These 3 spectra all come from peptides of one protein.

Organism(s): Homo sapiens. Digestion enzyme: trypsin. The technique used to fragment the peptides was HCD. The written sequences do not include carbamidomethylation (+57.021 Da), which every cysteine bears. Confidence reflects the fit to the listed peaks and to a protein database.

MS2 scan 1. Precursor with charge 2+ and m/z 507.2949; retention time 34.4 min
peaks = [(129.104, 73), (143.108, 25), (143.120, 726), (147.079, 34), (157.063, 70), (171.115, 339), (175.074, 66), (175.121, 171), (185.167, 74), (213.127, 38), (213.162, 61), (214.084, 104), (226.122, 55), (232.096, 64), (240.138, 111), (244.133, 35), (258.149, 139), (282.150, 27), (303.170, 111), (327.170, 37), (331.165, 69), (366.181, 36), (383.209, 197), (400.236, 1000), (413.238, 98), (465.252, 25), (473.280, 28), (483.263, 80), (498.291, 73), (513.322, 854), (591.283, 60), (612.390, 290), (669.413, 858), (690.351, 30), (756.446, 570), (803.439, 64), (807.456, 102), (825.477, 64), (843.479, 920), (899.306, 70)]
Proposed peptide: GLSSGVLPQR [99%]
What each peak is: 143.12 a2; 147.08 int SS-CO; 157.06 int SS-H2O; 171.12 b2; 175.07 int SS; 175.12 y1; 185.17 int VL-CO; 213.16 int VL; 214.08 int SSG-H2O; 226.12 int PQ; 232.10 int SSG; 240.14 b3-H2O; 244.13 int SGV; 258.15 b3; 327.17 b4-H2O; 331.17 int SSGV; 383.21 y3-NH3; 400.24 y3; 413.24 y8-H2O++; 483.26 b6-H2O; 498.29 parent-H2O++; 513.32 y4; 612.39 y5; 669.41 y6; 756.45 y7; 843.48 y8

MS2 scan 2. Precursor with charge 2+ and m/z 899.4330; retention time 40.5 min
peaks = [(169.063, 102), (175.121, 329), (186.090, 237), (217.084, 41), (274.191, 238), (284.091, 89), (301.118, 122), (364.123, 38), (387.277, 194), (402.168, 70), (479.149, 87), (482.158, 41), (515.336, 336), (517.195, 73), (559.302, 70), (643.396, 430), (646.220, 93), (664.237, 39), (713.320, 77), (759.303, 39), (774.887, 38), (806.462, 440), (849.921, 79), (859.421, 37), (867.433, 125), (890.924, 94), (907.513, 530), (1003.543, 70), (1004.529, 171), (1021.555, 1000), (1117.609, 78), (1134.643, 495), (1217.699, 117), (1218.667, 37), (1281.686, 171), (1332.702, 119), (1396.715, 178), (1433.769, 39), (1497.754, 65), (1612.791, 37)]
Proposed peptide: GQDTDM(ox)LNTYQQLVR [99%]
What each peak is: 169.06 b2-NH3; 175.12 y1; 186.09 b2; 217.08 int DT; 274.19 y2; 284.09 b3-NH3; 301.12 b3; 364.12 int TDM(ox); 387.28 y3; 402.17 b4; 479.15 int DTDM(ox); 515.34 y4; 517.20 b5; 643.40 y5; 646.22 b6-H2O; 664.24 b6; 713.32 b7-CH4SO; 759.30 b7-H2O; 806.46 y6; 867.43 parent-CH4SO++; 890.92 parent-NH3++; 907.51 y7; 1003.54 y8-H2O; 1004.53 y8-NH3; 1021.56 y8; 1117.61 y9-NH3; 1134.64 y9; 1281.69 y10; 1332.70 y11-CH4SO; 1396.72 y11; 1497.75 y12; 1612.79 y13

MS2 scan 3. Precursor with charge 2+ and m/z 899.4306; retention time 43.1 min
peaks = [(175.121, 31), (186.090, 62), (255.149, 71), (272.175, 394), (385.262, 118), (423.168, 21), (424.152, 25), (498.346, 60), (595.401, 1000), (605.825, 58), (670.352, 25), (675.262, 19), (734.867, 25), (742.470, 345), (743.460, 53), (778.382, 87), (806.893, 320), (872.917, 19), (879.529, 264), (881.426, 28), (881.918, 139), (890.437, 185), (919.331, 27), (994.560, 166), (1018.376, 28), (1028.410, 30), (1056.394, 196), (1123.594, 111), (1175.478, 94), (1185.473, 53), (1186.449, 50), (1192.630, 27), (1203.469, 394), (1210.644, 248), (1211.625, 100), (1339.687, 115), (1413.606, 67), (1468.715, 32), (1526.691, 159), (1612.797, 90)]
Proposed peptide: GQGSEESEDHFPLLPR [99%]
What each peak is: 175.12 y1; 186.09 b2; 255.15 y2-NH3; 272.18 y2; 385.26 y3; 498.35 y4; 595.40 y5; 605.83 y10++; 675.26 b7; 734.87 y12++; 742.47 y6; 778.38 y13++; 806.89 y14++; 879.53 y7; 890.44 parent-H2O++; 919.33 b9; 994.56 y8; 1028.41 a10; 1056.39 b10; 1123.59 y9; 1175.48 a11; 1186.45 b11-NH3; 1192.63 y10-H2O; 1203.47 b11; 1210.64 y10; 1339.69 y11; 1413.61 b13; 1468.72 y12; 1526.69 b14

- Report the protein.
  Testis-specific protein 10-interacting protein (TSGA10IP, Q3SY00).

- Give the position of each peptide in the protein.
  GQDTDMLNTYQQLVR (2-16), GQGSEESEDHFPLLPR (87-102), GLSSGVLPQR (228-237).

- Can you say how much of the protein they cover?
  The sequence coverage is 41 of 556 residues, equal to 7%.